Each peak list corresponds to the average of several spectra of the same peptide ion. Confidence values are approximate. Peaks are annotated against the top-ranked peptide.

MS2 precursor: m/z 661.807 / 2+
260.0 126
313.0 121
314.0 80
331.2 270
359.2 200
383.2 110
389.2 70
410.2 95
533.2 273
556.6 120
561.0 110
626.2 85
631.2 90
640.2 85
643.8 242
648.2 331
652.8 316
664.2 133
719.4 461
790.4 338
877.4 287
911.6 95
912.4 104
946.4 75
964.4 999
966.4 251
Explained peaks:
389.2  y3 +ELK
648.2  y6 +DGS
719.4  y7 +A
790.4  y8 +A
877.4  y9 +S
964.4  y10 +S
561.0  y12(2+) +GV
260.0  b3 +SDG
359.2  b4 +V
631.2  y6-NH3
946.4  y10-H2O
331.2  a4
533.2  b6 or y5
652.8  prec-H2O(2+)
Match: SDGVSSAADGSELK (very strong)
Molecular formula: C52H87N15O25
Order taken from the database: S1-D2, D9-S11, E12-K14

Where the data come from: Sample source (organism): Danio rerio. The fragments were produced by CID. Low-resolution MS/MS; allow 0.5 m/z on fragment masses.